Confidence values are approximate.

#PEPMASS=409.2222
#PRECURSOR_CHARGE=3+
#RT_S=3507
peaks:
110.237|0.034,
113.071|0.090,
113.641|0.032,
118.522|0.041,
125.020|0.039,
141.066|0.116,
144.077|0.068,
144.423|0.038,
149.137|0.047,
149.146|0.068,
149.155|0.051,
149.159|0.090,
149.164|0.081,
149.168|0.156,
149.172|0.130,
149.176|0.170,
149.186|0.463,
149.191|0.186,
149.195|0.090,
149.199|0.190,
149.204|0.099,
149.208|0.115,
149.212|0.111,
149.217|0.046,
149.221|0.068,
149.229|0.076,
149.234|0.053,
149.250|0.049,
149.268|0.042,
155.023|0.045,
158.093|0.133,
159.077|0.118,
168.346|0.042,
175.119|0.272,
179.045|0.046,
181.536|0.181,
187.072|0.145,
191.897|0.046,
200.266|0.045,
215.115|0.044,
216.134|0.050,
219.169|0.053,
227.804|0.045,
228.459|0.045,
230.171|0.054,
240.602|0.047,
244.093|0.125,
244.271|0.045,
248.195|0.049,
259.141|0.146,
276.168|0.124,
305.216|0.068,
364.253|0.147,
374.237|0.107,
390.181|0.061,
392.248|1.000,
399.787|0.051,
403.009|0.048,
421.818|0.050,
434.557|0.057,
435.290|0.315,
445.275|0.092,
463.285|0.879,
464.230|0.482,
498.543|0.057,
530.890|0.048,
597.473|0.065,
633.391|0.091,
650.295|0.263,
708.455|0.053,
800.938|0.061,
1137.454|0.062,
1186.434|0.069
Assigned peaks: 175.119 y(1); 276.168 y(2); 464.230 y(4); 650.295 y(6); 392.248 b(1); 463.285 b(2); 633.391 b(4); 158.093 y(1)-NH3; 259.141 y(2)-NH3; 390.181 y(3)-NH3; 445.275 b(2)-H2O; 364.253 a(1); 435.290 a(2); 159.077 internal GE-CO; 187.072 internal GE; 244.093 internal GEG; 305.216 tag ion
Interpretation: (+304.21)-SAIGEGMTR
Confidence in the match: 99%
Modifications: a TMTpro tag on the N-terminus
Share of listed intensity explained: 50%
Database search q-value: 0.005

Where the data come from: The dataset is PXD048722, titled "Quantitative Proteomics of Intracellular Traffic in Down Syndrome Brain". The origin of the sample is Mus musculus. Conditions of this sample: strain: Ts65Dn x B6C3F1 offspring; material: cerebral cortex synaptic fraction; extract: Triton-insoluble synaptic fraction. The proteins were cleaved with trypsin. Spectra from Orbitrap Fusion.